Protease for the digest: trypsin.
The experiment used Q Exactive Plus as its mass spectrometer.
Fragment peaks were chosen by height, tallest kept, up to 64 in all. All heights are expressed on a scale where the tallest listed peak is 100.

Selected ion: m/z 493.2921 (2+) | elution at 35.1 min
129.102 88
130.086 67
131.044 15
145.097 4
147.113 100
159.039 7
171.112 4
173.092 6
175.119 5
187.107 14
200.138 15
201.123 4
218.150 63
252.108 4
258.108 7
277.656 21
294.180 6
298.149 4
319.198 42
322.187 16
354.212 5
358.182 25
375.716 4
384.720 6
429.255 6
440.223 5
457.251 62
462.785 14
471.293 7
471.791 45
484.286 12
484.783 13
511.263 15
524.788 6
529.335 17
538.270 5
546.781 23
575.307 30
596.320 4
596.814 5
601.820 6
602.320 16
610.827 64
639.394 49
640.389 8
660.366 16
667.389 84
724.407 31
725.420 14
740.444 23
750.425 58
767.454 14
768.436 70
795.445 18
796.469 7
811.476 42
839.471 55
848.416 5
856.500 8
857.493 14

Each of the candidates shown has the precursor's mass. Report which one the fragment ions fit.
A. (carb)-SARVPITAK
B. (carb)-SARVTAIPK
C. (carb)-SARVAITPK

A fits best. Matching the b and y ions to the spectrum gives 12 for A, 6 for B and 6 for C.

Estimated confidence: fairly high
Peak annotations: 129.102 y1-H2O | 130.086 y1-NH3 | 131.044 b1 | 145.097 internal TA-CO | 147.113 y1 | 173.092 internal TA | 200.138 y2-H2O | 201.123 y2-NH3 | 218.150 y2 | 277.656 b5(2+) | 319.198 y3 | 358.182 b3 | 375.716 b7-H2O(2+) | 384.720 b7(2+) | 429.255 a4 | 440.223 b4-NH3 | 457.251 b4 | 484.286 prec-H2O(2+) | 484.783 prec-NH3(2+) | 529.335 y5 | 639.394 a6 | 667.389 b6 | 740.444 a7 | 750.425 b7-H2O | 768.436 b7 | 811.476 a8 | 839.471 b8